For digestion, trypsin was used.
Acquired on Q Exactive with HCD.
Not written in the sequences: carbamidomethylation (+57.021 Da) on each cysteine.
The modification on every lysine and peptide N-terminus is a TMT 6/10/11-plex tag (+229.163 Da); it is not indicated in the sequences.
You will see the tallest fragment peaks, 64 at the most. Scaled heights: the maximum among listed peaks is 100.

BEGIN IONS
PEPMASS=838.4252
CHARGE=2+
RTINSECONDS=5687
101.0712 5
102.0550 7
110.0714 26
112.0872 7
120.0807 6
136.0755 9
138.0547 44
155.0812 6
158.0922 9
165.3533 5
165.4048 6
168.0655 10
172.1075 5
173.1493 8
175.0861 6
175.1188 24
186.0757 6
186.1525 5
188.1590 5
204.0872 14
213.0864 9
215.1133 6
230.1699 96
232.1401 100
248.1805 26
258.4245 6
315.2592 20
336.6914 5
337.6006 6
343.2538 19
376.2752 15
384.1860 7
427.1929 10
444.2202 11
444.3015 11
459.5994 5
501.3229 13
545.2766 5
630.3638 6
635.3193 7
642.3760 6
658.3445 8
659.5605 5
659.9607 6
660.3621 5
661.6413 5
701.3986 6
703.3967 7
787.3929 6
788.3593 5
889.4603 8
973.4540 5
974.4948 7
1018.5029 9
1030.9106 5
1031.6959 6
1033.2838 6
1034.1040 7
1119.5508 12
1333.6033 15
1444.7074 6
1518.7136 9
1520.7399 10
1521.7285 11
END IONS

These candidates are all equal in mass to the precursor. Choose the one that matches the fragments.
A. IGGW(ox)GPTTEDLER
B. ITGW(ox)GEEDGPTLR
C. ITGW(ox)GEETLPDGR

ITGW(ox)GEETLPDGR, candidate C.

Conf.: 90%
Peak identities: 102.0550 is imm. E | 112.0872 is imm. R-17 | 158.0922 is y1-17 | 175.1188 is y1 | 215.1133 is y2-17 | 230.1699 is intact tag | 232.1401 is y2 | 315.2592 is a1 | 343.2538 is b1 | 427.1929 is y4-17 | 444.2202 is y4 | 444.3015 is b2 | 501.3229 is b3 | 658.3445 is y6 | 703.3967 is b4 | 787.3929 is y7 | 889.4603 is b6 | 973.4540 is y9 | 1018.5029 is b7 | 1119.5508 is b8 | 1333.6033 is y12 | 1444.7074 is b11